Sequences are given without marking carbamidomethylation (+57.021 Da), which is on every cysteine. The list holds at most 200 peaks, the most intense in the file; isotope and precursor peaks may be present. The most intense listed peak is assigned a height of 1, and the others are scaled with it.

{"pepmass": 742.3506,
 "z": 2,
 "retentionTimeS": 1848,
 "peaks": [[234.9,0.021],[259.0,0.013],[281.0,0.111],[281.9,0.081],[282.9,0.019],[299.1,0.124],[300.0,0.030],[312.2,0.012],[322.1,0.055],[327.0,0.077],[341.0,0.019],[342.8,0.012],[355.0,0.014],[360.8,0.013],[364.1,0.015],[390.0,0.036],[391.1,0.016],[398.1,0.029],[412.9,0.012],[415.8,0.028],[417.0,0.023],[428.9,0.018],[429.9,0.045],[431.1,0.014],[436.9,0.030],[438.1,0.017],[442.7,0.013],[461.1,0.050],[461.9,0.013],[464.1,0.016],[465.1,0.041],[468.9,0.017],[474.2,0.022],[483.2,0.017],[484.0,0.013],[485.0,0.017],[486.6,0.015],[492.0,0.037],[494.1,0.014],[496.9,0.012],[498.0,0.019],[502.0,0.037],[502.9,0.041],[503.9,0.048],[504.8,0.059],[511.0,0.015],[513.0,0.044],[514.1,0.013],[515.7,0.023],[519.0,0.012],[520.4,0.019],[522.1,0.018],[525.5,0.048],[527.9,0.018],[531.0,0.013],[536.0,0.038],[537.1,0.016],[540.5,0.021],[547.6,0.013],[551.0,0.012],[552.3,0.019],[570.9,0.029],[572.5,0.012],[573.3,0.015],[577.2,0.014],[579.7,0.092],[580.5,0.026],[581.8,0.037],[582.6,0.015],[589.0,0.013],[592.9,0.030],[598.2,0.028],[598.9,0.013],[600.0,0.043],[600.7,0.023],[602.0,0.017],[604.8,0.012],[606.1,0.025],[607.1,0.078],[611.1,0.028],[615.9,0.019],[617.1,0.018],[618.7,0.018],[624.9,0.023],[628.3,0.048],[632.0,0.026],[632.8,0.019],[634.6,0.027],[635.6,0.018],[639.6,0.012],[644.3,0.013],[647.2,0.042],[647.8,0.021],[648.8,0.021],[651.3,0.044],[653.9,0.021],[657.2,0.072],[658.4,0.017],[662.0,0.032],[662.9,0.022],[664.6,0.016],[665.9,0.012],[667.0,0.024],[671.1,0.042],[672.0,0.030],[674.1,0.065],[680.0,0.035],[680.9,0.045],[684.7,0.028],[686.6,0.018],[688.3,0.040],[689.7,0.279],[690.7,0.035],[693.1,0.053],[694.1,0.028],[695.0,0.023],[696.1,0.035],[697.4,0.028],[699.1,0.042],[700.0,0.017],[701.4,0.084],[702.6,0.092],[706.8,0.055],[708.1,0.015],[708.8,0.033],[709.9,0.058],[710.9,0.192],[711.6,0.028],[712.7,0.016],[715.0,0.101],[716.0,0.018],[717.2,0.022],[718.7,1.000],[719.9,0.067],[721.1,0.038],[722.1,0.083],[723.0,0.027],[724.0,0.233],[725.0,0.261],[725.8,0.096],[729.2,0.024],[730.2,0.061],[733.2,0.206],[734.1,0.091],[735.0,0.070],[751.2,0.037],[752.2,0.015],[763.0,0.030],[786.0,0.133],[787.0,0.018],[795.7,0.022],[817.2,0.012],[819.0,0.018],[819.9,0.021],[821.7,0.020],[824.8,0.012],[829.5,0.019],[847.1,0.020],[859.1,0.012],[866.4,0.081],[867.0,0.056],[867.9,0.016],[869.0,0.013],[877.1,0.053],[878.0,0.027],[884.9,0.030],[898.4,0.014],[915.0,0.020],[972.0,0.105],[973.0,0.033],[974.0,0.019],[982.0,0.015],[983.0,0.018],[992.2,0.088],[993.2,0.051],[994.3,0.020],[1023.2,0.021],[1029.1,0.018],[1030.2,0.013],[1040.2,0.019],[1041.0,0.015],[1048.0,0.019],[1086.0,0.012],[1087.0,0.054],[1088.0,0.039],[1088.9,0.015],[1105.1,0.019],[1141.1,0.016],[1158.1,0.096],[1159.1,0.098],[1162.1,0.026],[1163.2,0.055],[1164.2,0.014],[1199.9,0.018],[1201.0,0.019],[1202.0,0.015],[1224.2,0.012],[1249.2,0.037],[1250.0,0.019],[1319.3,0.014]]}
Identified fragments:
| m/z | ion |
|---|---|
| 992.2 | y10 |
| 234.9 | b2 |
| 322.1 | b3 |
| 607.1 | b6 |
| 474.2 | b5-H2O |
| 733.2 | precursor-H2O^2 |
| 993.2 | y10 13C |
Candidate: M[Oxidation]SSGIDTESVATAAK - very low
Neutral mass: 1482.687 Da

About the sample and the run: Digestion enzyme: trypsin. Fragmentation was done with CID. Fragment tolerance: 0.5 m/z.